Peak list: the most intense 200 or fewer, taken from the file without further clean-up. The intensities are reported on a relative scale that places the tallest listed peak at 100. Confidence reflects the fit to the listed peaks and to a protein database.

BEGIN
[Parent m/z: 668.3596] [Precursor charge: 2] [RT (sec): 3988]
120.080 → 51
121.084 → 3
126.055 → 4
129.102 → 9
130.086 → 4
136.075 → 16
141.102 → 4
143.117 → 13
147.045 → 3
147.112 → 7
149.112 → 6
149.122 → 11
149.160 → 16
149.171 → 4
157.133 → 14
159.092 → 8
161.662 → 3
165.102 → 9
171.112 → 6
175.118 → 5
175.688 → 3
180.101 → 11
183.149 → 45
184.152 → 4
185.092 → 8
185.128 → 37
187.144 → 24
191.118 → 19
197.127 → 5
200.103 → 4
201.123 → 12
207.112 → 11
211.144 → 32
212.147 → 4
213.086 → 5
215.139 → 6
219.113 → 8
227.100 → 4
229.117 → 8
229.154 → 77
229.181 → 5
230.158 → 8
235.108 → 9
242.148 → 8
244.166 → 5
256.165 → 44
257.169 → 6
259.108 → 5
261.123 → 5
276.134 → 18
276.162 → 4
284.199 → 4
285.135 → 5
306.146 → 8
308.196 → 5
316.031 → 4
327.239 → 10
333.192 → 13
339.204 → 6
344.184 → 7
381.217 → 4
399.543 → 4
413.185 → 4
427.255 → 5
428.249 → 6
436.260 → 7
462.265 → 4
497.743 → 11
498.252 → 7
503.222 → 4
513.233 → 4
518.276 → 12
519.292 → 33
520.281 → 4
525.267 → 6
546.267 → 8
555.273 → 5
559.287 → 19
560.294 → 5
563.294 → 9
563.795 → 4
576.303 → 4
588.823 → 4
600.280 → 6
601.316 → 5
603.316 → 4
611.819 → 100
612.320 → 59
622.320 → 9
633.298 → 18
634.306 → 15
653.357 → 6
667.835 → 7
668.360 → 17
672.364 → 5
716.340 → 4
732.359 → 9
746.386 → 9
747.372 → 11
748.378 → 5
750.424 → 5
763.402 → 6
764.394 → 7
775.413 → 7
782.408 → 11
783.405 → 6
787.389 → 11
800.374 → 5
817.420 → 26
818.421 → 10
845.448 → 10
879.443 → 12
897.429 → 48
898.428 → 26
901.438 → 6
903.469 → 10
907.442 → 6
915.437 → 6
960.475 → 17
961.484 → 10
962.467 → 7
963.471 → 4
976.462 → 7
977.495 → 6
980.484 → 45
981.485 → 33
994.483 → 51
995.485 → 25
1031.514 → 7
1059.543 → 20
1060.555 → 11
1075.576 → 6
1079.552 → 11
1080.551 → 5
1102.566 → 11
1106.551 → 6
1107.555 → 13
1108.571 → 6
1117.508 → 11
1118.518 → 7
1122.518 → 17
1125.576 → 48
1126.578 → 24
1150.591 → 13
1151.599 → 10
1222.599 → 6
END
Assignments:
a2	183.149
a2 M+1	184.152
b2	211.144
b2 M+1	212.147
y2	229.154
y2 M+1	230.158
b3	308.196
internal PLQ	339.204
y3	344.184
internal PLQAD	525.267
y10 2+	563.294
y10 2+ M+1	563.795
y5	601.316
y11-NH3 2+	603.316
y11 2+	611.819
y11 2+ M+1	612.320
internal PPLQAD	622.320
internal PLQADK	653.357
precursor 2+	668.360
y6	716.340
y7	787.389
y8-H2O	897.429
y8-H2O M+1	898.428
y8	915.437
b10	1107.555
y10	1125.576
y10 M+1	1126.578
Call: IPPLQADKEDPI
Estimated confidence: firm
Close rivals: nothing close
Modifications: none
Formula: C60H98N14O20
Monoisotopic mass: 1334.7082 Da
Mass error: -2.6 ppm
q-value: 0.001
Termini: one end was not made by the enzyme

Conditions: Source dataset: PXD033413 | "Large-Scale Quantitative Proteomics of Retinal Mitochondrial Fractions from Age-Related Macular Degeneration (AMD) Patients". The sample was taken from Homo sapiens. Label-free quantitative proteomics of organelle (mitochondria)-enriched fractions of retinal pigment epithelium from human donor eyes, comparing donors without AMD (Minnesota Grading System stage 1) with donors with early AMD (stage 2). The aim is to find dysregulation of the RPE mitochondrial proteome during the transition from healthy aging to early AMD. Conditions of this sample: material: retinal pigment epithelium, organelle-enriched fraction; clinical group: no AMD (Minnesota Grading System stage 1). The proteins had been digested by trypsin. The instrument was Orbitrap Fusion Lumos.